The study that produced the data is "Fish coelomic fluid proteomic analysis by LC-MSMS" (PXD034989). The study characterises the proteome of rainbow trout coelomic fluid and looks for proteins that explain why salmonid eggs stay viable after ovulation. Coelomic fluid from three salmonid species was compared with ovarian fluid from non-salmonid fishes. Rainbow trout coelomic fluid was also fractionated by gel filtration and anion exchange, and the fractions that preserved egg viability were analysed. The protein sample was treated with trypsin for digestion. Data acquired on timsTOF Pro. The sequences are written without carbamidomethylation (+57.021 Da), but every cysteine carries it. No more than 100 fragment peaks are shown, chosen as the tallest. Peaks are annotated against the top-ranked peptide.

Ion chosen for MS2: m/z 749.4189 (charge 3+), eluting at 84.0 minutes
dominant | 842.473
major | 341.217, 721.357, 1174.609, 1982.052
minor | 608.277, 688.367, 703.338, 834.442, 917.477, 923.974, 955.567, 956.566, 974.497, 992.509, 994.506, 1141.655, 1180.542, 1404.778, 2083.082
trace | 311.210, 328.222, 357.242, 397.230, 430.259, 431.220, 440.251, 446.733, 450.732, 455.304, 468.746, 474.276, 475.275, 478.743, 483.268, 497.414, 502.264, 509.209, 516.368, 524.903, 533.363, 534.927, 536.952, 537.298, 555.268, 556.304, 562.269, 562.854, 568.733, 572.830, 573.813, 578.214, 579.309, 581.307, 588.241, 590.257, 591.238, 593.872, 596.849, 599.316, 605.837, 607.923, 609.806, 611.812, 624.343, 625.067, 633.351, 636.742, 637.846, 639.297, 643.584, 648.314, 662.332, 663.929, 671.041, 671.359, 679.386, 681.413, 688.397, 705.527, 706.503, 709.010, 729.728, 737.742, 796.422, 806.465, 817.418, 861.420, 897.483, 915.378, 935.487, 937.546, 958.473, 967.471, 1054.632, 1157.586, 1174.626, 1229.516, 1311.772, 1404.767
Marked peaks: 341.22 (y3 +PPK), 688.40 (y6 +YAI), 842.47 (y8 +PG), 955.57 (y9 +L), 1054.63 (y10 +V), 1141.66 (y11 +S), 1311.77 (y13 +GL), 509.21 (b5), 608.28 (b6 +V), 721.36 (b7 +L), 834.44 (b8 +I), 935.49 (b9 +T), 992.51 (b10 +G), 1404.78 (b14), 590.26 (b6-H2O), 703.34 (b7-H2O), 817.42 (b8-NH3), 917.48 (b9-H2O), 974.50 (b10-H2O), 1174.63 (b12-H2O), 637.85 (b13-NH3++), 2083.08 (b21-NH3), 328.22 (internal-LIT), 502.26 (internal-PGYAI), 599.32 (internal-PGYAIP)
Top hit: QHDAGVLITGLSVLPGYAIPPK (99%)
Modified residues: none; Theoretical neutral mass: 2245.2471 Da; Precursor error: -5.4 ppm; Explained intensity: 46%